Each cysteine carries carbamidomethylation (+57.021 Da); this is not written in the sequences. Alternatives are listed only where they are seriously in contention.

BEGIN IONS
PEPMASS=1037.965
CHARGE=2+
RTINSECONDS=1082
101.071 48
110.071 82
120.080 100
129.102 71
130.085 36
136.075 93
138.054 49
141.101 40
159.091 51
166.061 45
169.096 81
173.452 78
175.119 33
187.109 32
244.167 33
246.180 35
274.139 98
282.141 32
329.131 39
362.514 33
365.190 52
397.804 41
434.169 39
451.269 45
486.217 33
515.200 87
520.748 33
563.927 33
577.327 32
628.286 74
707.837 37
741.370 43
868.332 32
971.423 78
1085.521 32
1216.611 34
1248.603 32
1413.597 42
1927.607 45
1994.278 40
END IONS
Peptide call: (fo)-HPHDIIDDINSGAVECPAS
Match probability: 0.40
Peak identities: {"110.071": "H immonium", "166.061": "b1", "274.139": "y3", "329.131": "int(CPA)", "434.169": "y4", "515.200": "b4", "628.286": "b5", "741.370": "b6", "971.423": "b8"}

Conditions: Material from Homo sapiens was analysed. Conditions of this sample: strain: MCF-7; material: cells; health: breast cancer cell line; extract: anti-Flag affinity purification. Cleavage enzyme: trypsin. The instrument was Q Exactive, and the fragmentation method was HCD.